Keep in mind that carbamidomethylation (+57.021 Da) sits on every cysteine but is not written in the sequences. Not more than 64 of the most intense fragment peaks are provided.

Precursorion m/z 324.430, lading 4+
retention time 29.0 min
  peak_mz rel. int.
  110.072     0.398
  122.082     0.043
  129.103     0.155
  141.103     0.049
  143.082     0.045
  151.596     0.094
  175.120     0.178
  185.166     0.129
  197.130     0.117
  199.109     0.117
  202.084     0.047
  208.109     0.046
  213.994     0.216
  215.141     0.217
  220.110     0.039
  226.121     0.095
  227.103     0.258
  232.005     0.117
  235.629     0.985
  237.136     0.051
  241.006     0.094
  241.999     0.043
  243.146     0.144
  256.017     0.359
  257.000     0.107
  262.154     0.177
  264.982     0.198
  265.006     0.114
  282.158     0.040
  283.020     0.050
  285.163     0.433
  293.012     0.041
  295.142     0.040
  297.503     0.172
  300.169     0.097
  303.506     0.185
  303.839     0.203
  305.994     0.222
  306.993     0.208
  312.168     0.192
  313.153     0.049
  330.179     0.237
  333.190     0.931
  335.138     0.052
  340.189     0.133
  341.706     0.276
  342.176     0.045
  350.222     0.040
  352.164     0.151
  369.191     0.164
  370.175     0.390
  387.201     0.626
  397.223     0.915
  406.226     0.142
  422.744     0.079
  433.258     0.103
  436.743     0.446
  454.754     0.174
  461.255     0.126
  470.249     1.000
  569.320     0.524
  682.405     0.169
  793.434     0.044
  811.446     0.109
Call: KNSGPEIVHASR 0.99
Modified residues: none | Elemental formula: C54H91N19O18 | Calculated monoisotopic mass: 1293.6789 Da | Share of listed intensity explained: 70% | Observed mass: 1293.691 Da | Stretches of unproven order: K1-N2
Identified fragments: H immonium = 110.07, y1 = 175.12, internal PE-CO = 199.11, internal NS = 202.08, b2-NH3 = 226.12, internal PE = 227.10, y4++ = 235.63, internal VH = 237.14, b2 = 243.15, y2 = 262.15, y5++ = 285.16, y8+++ = 303.51, y8+++ isotope = 303.84, b3-H2O = 312.17, b3-NH3 = 313.15, b3 = 330.18, y3 = 333.19, internal PEI = 340.19, y6++ = 341.71, internal IVH = 350.22, b4-H2O = 369.19, b4-NH3 = 370.18, b4 = 387.20, y7-H2O++ = 397.22, y7++ = 406.23, y8++ = 454.75, y4 = 470.25, y5 = 569.32, y6 = 682.41, y7-H2O = 793.43, y7 = 811.45

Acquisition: The sample comes from Homo sapiens. Note that fragmentation was by HCD.